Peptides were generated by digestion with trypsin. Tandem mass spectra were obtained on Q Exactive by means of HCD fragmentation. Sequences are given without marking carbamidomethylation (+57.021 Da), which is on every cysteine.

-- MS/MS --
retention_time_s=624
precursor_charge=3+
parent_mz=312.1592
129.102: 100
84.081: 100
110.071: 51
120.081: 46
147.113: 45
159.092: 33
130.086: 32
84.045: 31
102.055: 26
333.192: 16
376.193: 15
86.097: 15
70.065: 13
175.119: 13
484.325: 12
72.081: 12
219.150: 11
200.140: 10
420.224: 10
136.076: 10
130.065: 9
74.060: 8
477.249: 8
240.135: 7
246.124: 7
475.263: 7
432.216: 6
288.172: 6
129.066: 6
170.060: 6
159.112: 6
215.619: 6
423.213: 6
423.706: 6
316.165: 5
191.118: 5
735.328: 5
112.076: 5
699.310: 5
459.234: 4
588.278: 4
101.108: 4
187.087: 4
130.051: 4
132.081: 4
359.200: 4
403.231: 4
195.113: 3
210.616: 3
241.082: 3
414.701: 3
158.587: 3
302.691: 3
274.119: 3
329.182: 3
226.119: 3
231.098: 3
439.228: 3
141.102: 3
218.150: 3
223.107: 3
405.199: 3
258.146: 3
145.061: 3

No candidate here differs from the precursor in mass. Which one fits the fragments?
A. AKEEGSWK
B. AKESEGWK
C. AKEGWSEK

The answer is A, AKEEGSWK. Matched b and y fragment ions: 10 for A, 7 for B and 6 for C.

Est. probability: 99%
Peak identities: {"y1": 147.113, "y1++": 74.060, "y2": 333.192, "y3": 420.224, "y3++": 210.616, "y4": 477.249, "y6": 735.328, "y7++": 432.216, "b2": 200.140, "b3": 329.182, "y1-H2O": 129.102, "y1-NH3": 130.086, "y2-NH3": 316.165, "y2-NH3++": 158.587, "y4-H2O": 459.234, "y5-H2O": 588.278, "y7-H2O++": 423.213, "y7-NH3++": 423.706, "immonium E-H2O": 84.045, "immonium K-NH3": 84.081, "immonium K": 101.108, "immonium E": 102.055, "immonium W": 159.092}